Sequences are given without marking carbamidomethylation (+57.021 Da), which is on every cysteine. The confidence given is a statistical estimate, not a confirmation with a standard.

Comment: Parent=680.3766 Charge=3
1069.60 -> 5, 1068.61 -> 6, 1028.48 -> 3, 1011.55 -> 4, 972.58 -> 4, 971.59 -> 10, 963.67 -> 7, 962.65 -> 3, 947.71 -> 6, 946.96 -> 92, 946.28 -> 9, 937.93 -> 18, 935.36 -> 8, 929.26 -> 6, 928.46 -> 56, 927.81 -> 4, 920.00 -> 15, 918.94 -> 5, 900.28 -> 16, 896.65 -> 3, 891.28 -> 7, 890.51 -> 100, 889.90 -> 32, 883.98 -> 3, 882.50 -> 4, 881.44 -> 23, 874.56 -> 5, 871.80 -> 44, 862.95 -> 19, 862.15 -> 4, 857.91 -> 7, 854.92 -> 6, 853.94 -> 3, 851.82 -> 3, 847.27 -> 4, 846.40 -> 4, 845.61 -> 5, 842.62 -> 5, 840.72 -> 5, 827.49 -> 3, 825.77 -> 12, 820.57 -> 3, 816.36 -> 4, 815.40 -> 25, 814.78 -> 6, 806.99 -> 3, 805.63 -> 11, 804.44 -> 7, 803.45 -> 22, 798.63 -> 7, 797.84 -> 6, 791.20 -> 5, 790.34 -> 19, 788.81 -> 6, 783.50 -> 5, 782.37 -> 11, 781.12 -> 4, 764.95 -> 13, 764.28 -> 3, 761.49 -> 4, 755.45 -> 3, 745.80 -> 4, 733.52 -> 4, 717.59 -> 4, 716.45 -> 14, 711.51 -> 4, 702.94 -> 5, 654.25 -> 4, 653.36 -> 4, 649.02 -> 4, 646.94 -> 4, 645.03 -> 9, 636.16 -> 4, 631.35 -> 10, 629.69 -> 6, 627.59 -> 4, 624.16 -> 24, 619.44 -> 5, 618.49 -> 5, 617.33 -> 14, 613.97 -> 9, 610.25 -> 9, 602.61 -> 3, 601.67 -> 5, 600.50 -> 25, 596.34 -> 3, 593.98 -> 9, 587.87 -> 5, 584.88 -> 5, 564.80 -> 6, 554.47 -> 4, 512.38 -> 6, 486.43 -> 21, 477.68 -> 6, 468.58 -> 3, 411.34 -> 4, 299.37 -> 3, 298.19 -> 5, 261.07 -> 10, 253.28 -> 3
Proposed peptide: LAILTKAANDGPASVRAELE
Estimated confidence: 99%
Chemical formula: C88H151N25O30 | Monoisotopic mass: 2038.1059 Da | Precursor mass error: +1.0 ppm | Cleavages seen: 17 of 19 | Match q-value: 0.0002 | From protein: Probable 5-methyltetrahydropteroyltriglutamate--homocysteine methyltransferase (met26, Q9UT19) | Taxon: Schizosaccharomyces pombe | Neutral mass: 2038.108 Da
Assigned peaks:
- 261.07: y2
- 298.19: b3
- 411.34: b4
- 486.43: y9++
- 512.38: b5
- 593.98: b18+++
- 617.33: y5
- 618.49: y5 13C
- 711.51: b7
- 716.45: y6
- 717.59: y6 13C
- 782.37: b8
- 783.50: b8 13C
- 790.34: b16++
- 803.45: y7
- 804.44: y7 13C
- 815.40: y16++
- 825.77: b17++
- 871.80: y17++
- 874.56: y8
- 889.90: b18++
- 896.65: b9
- 928.46: y18++
- 946.96: b19++
- 971.59: y9
- 972.58: y9 13C
- 1028.48: y10
- 1068.61: b11
- 1069.60: b11 13C

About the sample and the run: Material from Schizosaccharomyces pombe OY26 was analysed. The sample: strain: oy26; material: whole cell lysate; extract: in-gel digest with GluC. Protease used: Glu-C. Instrument = LTQ Orbitrap Elite; fragmentation = CID. MS2 resolution: low (0.5 m/z tolerance).